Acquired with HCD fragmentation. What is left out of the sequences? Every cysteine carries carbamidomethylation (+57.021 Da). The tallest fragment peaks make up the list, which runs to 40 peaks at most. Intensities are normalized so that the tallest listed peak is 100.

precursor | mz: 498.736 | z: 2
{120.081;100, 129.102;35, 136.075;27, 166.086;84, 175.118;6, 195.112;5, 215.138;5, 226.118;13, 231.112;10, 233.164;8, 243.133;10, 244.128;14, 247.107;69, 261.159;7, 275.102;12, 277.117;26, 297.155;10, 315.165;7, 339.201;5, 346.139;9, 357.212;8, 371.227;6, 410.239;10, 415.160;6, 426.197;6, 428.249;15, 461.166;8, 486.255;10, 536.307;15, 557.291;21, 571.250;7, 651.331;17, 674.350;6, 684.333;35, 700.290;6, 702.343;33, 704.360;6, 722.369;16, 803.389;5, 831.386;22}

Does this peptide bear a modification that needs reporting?
Affirmative: cyclisation to pyroglutamate on the N-terminus.

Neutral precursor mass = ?
Subtract 1.00728 from the m/z and multiply the result by 2: 995.457 Da.

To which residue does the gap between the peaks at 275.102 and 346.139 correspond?
The separation is 71.037, consistent with alanine (A) at residue mass 71.037.

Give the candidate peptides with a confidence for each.
  [Gln->pyro-Glu]-QYADKLEF - 99%

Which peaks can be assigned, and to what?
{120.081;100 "imm(F)", 129.102;35 "unassigned", 136.075;27 "imm(Y)", 166.086;84 "y1", 175.118;6 "unassigned", 195.112;5 "unassigned", 215.138;5 "internal-LE-CO", 226.118;13 "unassigned", 231.112;10 "unassigned", 233.164;8 "unassigned", 243.133;10 "internal-LE", 244.128;14 "internal-DK", 247.107;69 "a2", 261.159;7 "unassigned", 275.102;12 "b2", 277.117;26 "y2-H2O", 297.155;10 "unassigned", 315.165;7 "internal-ADK", 339.201;5 "unassigned", 346.139;9 "b3", 357.212;8 "internal-DKL", 371.227;6 "internal-KLE", 410.239;10 "unassigned", 415.160;6 "unassigned", 426.197;6 "unassigned", 428.249;15 "internal-ADKL", 461.166;8 "b4", 486.255;10 "internal-DKLE", 536.307;15 "y4", 557.291;21 "unassigned", 571.250;7 "b5-H2O", 651.331;17 "y5", 674.350;6 "a6", 684.333;35 "b6-H2O", 700.290;6 "unassigned", 702.343;33 "b6", 704.360;6 "y6-H2O", 722.369;16 "y6", 803.389;5 "a7", 831.386;22 "b7"}

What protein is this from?
Caspase-3 (CASP3, P42574), residues 225 to 232.

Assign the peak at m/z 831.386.
The m/z 831.386 peak is b7, meaning the first 7 residues (QYADKLE), charge 1+.